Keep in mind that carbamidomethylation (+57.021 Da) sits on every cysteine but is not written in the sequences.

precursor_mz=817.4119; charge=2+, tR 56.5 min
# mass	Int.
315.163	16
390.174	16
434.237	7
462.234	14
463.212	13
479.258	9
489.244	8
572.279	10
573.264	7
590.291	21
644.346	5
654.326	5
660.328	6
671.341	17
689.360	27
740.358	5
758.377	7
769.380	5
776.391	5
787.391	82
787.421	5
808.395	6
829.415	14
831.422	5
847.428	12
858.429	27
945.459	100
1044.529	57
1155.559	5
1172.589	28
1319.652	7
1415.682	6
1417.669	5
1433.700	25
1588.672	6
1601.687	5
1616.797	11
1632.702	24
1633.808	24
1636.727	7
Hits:
* TVNFQVSAPDLSNGGK (prob. 99%)
Mods: none
Chemical formula: C70H112N20O25
Error: -0.9 ppm
Intensity explained: 81%
Backbone bonds with an ion: 8 of 15
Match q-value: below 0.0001
Labelled peaks: 315.163 -> b3, 390.174 -> internal-NFQ, 434.237 -> a4, 462.234 -> b4, 489.244 -> internal-VNFQ, 572.279 -> b5-H2O, 573.264 -> b5-NH3, 590.291 -> b5, 660.328 -> y13++, 689.360 -> b6, 758.377 -> b7-H2O, 769.380 -> y8-H2O, 776.391 -> b7, 787.391 -> y8, 829.415 -> b8-H2O, 847.428 -> b8, 858.429 -> y9, 945.459 -> y10, 1044.529 -> y11, 1155.559 -> b11-NH3, 1172.589 -> b11, 1319.652 -> y13, 1415.682 -> y14-H2O, 1433.700 -> y14, 1633.808 -> prec

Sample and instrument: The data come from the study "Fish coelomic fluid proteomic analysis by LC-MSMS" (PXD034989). Protein digestion was performed with trypsin. Instrument of acquisition: timsTOF Pro.